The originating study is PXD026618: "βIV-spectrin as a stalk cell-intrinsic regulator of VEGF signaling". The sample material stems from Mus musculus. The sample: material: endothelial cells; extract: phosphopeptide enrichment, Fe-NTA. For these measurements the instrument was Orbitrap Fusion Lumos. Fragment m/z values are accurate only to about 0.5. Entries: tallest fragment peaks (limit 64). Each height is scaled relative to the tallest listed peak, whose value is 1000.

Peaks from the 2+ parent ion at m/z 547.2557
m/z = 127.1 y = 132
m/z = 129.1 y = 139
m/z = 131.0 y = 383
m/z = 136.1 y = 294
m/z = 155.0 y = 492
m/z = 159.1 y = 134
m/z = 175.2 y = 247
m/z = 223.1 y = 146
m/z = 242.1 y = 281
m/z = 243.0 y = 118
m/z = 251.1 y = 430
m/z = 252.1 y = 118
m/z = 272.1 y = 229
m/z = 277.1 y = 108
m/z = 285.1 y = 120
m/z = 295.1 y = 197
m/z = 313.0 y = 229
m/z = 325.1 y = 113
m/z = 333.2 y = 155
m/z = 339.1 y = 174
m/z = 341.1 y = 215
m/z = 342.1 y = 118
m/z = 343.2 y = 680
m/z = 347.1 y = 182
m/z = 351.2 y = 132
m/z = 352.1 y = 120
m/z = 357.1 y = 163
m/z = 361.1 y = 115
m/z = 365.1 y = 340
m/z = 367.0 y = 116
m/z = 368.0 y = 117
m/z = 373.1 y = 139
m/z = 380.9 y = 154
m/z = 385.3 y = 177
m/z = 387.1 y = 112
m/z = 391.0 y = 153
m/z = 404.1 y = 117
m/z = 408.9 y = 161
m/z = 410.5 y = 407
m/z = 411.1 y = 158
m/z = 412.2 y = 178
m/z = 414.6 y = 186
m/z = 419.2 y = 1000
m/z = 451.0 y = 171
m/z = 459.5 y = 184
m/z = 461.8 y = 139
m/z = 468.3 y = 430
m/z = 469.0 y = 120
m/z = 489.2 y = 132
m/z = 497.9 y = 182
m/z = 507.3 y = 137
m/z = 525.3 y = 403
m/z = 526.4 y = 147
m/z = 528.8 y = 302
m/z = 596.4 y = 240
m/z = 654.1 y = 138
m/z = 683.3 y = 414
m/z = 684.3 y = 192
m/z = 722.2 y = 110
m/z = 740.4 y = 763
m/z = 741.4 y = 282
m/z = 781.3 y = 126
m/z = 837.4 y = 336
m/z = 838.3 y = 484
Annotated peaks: 175.2 y1 +R | 343.2 y3 +PA | 781.3 y7 | 838.3 y8 +G | 468.3 y9++ +P | 159.1 b2 +SA | 313.0 b4 +PG | 325.1 y3-H2O | 412.2 y4-H3PO4 | 525.3 y5-H3PO4 | 596.4 y6-H3PO4 | 683.3 y7-H3PO4 | 740.4 y8-H3PO4 | 837.4 y9-H3PO4 | 419.2 y9-H3PO4++ | 295.1 b4-H2O | 131.0 a2 | 285.1 a4 | 526.4 y5-H3PO4 13C | 684.3 y7-H3PO4 13C | 741.4 y8-H3PO4 13C
Proposed peptides:
- SAPGSALS[Phospho]PAR (99%)
Mods: phosphorylation on S8
Elemental formula: C42H73N14O18P
Precursor error: +0.3 ppm
Intensity explained: 48%
Organism: Mus musculus